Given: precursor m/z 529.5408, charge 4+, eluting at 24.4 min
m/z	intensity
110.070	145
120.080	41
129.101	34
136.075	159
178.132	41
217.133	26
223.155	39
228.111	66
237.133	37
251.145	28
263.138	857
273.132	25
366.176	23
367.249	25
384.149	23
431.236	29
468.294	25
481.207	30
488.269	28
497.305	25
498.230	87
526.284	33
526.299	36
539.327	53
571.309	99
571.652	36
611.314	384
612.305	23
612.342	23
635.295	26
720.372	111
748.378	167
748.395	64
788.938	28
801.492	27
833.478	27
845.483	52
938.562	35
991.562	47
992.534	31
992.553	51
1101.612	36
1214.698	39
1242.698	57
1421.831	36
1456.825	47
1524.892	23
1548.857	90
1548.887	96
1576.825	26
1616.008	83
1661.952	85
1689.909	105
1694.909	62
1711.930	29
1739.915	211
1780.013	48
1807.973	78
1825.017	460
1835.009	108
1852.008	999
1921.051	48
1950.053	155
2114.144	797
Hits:
1. LPREDHLFRKFHYLPF (confidence 99%)
Elemental formula: C103H147N27O22
Monoisotopic mass: 2114.1214 Da
Precursor error: +6.0 ppm
Cleavages seen: 9 of 15
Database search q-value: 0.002
From protein: HLA class II histocompatibility antigen, DR alpha chain (HLA-DRA, P01903)
Neutral mass: 2114.134 Da
Stretches of unproven order: L1-R3, E4-D5, F8-F11
Annotation:
263.138: y(2)
367.249: b(3)
611.314: b(5)
748.378: b(6)
431.236: b(7)^2
720.372: b(11)^2
1576.825: b(12)
788.938: b(12)^2
526.284: b(12)^3
1739.915: b(13)
1950.053: b(15)
992.534: y(15)-H2O^2
366.176: b(6)-NH3^2
1421.831: b(11)-H2O
1835.009: b(14)-H2O
1548.857: a(12)
1711.930: a(13)
498.230: int PRED
635.295: int PREDH
110.070: immonium H
120.080: immonium F
136.075: immonium Y

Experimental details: The sample material stems from Homo sapiens. Experimental condition: run type: fraction series; strain: IHW09063; material: HLA-homozygous B lymphoblastoid cells; medium: RPMI with 15% fetal bovine serum and sodium pyruvate; extract: HLA-DQ-bound peptides (SPVL3 antibody affinity eluate); fraction: RP-HPLC fraction 24. These are peptides measured without any protease digest. Note that the instrument was TripleTOF 5600.